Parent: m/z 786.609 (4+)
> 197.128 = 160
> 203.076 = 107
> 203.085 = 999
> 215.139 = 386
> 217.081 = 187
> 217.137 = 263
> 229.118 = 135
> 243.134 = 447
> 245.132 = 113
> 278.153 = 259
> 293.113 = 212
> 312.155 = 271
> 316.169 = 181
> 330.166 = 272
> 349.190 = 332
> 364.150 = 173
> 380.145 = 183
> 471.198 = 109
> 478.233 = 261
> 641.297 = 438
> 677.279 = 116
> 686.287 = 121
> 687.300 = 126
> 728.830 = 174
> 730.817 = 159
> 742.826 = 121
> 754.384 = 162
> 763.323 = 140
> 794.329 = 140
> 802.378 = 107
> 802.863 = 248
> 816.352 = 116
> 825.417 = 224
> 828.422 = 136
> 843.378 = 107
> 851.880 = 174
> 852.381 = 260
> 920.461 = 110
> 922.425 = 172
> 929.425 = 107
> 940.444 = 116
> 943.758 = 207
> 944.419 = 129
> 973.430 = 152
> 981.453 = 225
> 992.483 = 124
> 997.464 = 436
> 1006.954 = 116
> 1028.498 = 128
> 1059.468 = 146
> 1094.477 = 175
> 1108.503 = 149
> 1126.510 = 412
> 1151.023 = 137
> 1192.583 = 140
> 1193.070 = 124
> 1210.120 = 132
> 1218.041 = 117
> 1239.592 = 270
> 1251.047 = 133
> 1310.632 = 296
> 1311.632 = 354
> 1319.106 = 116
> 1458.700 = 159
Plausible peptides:
  AMLESIGYHEVGM[Oxidation]DHFAIEGDALYEAMK: 99%
Calculated mass: 3142.4086 Da
Matched intensity: 45%
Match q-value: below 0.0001
From protein: Coproporphyrinogen-III oxidase (hemN, Q8KFF5)
Organism: Chlorobaculum tepidum
Measured neutral mass: 3142.407 Da
Residues whose order the peaks leave open: A1-M2, E4-E10, V11-F16, M27-K28
Explained peaks:
> 197.128 = 160 unassigned
> 203.076 = 107 unassigned
> 203.085 = 999 b2
> 215.139 = 386 unassigned
> 217.081 = 187 unassigned
> 217.137 = 263 unassigned
> 229.118 = 135 unassigned
> 243.134 = 447 unassigned
> 245.132 = 113 unassigned
> 278.153 = 259 y2
> 293.113 = 212 unassigned
> 312.155 = 271 int. LES-18
> 316.169 = 181 b3
> 330.166 = 272 int. LES
> 349.190 = 332 y3
> 364.150 = 173 int. YEA
> 380.145 = 183 unassigned
> 471.198 = 109 int. DHFA
> 478.233 = 261 y4
> 641.297 = 438 y5
> 677.279 = 116 unassigned
> 686.287 = 121 unassigned
> 687.300 = 126 unassigned
> 728.830 = 174 unassigned
> 730.817 = 159 unassigned
> 742.826 = 121 unassigned
> 754.384 = 162 y6
> 763.323 = 140 unassigned
> 794.329 = 140 unassigned
> 802.378 = 107 unassigned
> 802.863 = 248 unassigned
> 816.352 = 116 unassigned
> 825.417 = 224 y7
> 828.422 = 136 unassigned
> 843.378 = 107 unassigned
> 851.880 = 174 unassigned
> 852.381 = 260 unassigned
> 920.461 = 110 unassigned
> 922.425 = 172 unassigned
> 929.425 = 107 unassigned
> 940.444 = 116 y8
> 943.758 = 207 unassigned
> 944.419 = 129 unassigned
> 973.430 = 152 unassigned
> 981.453 = 225 unassigned
> 992.483 = 124 unassigned
> 997.464 = 436 y9
> 1006.954 = 116 y18^2
> 1028.498 = 128 unassigned
> 1059.468 = 146 unassigned
> 1094.477 = 175 unassigned
> 1108.503 = 149 y10-18
> 1126.510 = 412 y10
> 1151.023 = 137 unassigned
> 1192.583 = 140 unassigned
> 1193.070 = 124 unassigned
> 1210.120 = 132 unassigned
> 1218.041 = 117 unassigned
> 1239.592 = 270 y11
> 1251.047 = 133 unassigned
> 1310.632 = 296 y12
> 1311.632 = 354 y12 iso1
> 1319.106 = 116 unassigned
> 1458.700 = 159 unassigned

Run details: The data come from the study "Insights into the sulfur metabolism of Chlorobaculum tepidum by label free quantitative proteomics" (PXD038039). The sample originates from Chlorobaculum tepidum TLS. The sample: material: whole cell lysate; time: 20 hours post incubation. Proteins were digested with trypsin. For these spectra the fragmentation method was HCD.